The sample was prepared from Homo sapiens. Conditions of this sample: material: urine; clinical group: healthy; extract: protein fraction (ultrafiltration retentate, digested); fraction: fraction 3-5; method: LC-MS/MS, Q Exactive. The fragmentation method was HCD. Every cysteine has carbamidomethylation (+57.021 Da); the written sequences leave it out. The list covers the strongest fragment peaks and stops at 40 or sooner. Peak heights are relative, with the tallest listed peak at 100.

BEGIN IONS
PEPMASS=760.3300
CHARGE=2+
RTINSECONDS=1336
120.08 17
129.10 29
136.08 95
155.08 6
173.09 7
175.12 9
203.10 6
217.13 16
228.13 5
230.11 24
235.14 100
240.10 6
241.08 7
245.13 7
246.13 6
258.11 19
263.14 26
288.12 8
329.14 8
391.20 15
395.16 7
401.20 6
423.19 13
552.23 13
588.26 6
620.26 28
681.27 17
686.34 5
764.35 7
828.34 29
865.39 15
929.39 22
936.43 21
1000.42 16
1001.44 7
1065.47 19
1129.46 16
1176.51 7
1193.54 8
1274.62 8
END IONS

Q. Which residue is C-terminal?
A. K, that is, lysine.

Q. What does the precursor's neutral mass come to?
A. Neutral mass: 1518.645 Da; formula: (m/z − 1.00728) × 2.

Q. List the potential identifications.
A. YVQEATFEEM[+15.9949]EK, 0.90

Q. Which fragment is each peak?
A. 235.14 [a2], 136.08 [imm. Y], 129.10 [y1-H2O], 828.34 [y6], 620.26 [y10-H2O++], 263.14 [b2], 230.11 [int QE-CO], 929.39 [y7], 936.43 [y8-CH4SO], 1065.47 [y9-CH4SO], 258.11 [int QE], 681.27 [y5], 120.08 [imm. F], 1129.46 [y9], 1000.42 [y8], 865.39 [y7-CH4SO], 391.20 [b3], 423.19 [y3], 552.23 [y4], 329.14 [int QEA], 245.13 [b2-H2O], 764.35 [y6-CH4SO], 173.09 [int AT], 155.08 [int AT-H2O], 240.10 [int QE-H2O], 228.13 [int VQ]

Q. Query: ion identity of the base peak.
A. The peak at m/z 235.14 comes from a2, that is, the first 2 residues (YV), charge 1+, minus CO.

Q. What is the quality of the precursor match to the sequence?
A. Since the calculated m/z is 760.3347, the error works out to -6.2 ppm.

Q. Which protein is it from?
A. Afamin (AFM, P43652), residues 54 to 65.